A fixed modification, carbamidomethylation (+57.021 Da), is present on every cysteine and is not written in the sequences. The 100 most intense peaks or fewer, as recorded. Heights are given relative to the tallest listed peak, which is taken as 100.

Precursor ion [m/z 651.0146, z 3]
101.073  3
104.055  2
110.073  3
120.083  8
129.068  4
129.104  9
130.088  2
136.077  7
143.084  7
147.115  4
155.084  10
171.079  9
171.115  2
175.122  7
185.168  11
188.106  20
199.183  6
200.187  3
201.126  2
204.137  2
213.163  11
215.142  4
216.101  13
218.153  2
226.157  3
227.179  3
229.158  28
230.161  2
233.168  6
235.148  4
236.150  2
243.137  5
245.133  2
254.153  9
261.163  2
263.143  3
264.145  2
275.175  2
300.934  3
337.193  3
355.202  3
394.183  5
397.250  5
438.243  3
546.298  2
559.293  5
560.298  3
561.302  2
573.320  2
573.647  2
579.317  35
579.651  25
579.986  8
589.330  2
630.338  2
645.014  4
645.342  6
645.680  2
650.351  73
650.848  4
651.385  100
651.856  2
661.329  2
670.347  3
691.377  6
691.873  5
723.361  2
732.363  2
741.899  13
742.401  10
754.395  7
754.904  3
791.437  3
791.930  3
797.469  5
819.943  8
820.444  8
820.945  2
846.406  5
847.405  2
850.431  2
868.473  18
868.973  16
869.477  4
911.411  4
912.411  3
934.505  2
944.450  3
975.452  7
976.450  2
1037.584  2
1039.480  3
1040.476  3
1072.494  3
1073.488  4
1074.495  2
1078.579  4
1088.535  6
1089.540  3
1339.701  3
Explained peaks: 579.317 -> y19^3 | 229.158 -> y2 | 579.651 -> y19^3 iso1 | 188.106 -> a2 | 868.473 -> y19^2 | 868.973 -> y19^2 iso1 | 741.899 -> y16^2 | 216.101 -> b2 | 742.401 -> y16^2 iso1 | 254.153 -> internal-PGV | 820.444 -> y18^2 iso1 | 120.083 -> immonium F | 819.943 -> y18^2 | 579.986 -> y19^3 iso2 | 645.342 -> prec-NH3^3 | 691.377 -> y15^2 | 559.293 -> internal-PGVTGF | 397.250 -> y4 | 797.469 -> y9 | 691.873 -> y15^2 iso1 | 869.477 -> y19^2 iso2 | 1078.579 -> y12 | 645.014 -> prec-H2O^3 | 791.437 -> y17^2 | 110.073 -> immonium H | 560.298 -> internal-PGVTGF iso1 | 355.202 -> internal-TPGV | 561.302 -> internal-PGVTGF iso2 | 661.329 -> b15-H2O^2 | 230.161 -> y2 iso1 | 820.945 -> y18^2 iso2 | 645.680 -> prec-NH3^3 iso1 | 589.330 -> y13^2
Shortlist: {"NTPGVTGFVGSHGAGSKPAPL": 0.99}
Modifications: none
Theoretical neutral mass: 1949.9959 Da
Precursor error: +13.3 ppm
Explained intensity: 41%
Precursor neutral mass: 1950.022 Da
Termini: one end was not made by the enzyme
Residues whose order the peaks leave open: N1-T2, G7-F8, G10-H12, G13-K17, P18-A19, P20-L21

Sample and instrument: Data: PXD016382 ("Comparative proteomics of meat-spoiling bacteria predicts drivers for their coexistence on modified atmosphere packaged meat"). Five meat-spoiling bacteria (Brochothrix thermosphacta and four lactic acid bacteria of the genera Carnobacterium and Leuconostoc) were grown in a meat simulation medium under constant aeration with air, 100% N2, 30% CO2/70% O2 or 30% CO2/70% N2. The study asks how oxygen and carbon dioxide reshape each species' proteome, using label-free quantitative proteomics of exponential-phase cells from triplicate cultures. Recorded for this sample: material: bacterial cells; medium: meat simulation medium; time: exponential growth phase. Proteolysis was carried out with trypsin. The instrument in this experiment was Q Exactive HF-X; ions were fragmented by HCD.